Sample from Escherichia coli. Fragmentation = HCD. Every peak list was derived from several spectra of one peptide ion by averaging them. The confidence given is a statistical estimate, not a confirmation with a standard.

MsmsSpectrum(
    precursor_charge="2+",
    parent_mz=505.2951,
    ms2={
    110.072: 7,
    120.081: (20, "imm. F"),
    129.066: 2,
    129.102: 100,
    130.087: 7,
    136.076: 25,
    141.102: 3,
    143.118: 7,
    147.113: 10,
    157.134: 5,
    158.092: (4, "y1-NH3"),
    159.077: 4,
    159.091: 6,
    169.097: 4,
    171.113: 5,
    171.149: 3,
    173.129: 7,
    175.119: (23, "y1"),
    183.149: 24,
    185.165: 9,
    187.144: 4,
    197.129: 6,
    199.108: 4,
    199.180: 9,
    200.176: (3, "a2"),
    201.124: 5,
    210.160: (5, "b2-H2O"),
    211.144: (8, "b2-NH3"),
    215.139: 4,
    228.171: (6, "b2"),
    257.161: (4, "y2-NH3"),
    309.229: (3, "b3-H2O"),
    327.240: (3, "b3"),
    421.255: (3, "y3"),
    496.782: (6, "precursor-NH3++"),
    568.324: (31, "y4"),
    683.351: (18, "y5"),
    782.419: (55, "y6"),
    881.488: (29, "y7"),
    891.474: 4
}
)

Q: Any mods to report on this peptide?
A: Negative.

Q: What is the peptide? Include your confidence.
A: KVVDFFVR
P(correct): 99%

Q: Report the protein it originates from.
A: 6-phospho-beta-glucosidase BglA (bglA, Q46829), residues 152 to 159.